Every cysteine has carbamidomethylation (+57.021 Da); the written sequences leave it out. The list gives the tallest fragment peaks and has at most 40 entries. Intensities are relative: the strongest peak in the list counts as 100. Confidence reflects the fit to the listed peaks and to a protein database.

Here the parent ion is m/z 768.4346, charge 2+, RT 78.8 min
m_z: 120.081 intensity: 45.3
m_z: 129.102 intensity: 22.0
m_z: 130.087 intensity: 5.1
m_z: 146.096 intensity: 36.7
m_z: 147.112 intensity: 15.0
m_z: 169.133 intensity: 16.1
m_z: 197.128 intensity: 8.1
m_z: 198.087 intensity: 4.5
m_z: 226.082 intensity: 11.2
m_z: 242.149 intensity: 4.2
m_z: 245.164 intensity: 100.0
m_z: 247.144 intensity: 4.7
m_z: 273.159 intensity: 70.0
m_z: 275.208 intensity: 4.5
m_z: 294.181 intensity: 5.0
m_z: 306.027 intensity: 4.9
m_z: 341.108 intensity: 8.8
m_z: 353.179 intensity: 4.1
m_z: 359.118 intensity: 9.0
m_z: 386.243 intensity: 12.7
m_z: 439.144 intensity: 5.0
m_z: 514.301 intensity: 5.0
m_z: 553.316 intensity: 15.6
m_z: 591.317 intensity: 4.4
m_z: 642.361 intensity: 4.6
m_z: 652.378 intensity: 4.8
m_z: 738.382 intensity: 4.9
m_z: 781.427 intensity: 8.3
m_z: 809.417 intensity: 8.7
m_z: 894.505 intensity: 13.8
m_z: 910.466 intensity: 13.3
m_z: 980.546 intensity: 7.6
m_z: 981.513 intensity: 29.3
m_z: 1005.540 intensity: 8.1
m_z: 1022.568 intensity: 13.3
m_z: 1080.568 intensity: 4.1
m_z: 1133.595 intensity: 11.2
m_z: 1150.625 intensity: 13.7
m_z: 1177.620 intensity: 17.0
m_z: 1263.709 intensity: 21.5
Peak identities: 147.112 -> y1; 275.208 -> y2; 553.316 -> y4; 652.378 -> y5; 781.427 -> y6; 894.505 -> y7; 1022.568 -> y8; 1150.625 -> y9; 1263.709 -> y10; 273.159 -> b2; 386.243 -> b3; 514.301 -> b4; 642.361 -> b5; 129.102 -> y1-H2O; 130.087 -> y1-NH3; 1005.540 -> y8-NH3; 1133.595 -> y9-NH3; 245.164 -> a2; 242.149 -> internal LQ; 247.144 -> internal VF; 120.081 -> imm(F)
Match: [Delta:H(2)C(2)]-VFLQQLEVFMKK
ID confidence: very likely, 85%
PTMs: an acetaldehyde adduct on the N-terminus | Explained intensity: 67% | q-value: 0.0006 | From protein: Betaine--homocysteine S-methyltransferase 1 (BHMT, Q93088) | Measured neutral mass: 1534.855 Da

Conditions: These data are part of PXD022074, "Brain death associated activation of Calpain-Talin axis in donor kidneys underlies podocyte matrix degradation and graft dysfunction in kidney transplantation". The biological material was derived from Homo sapiens. Digestion: trypsin. Data were collected on Q Exactive HF.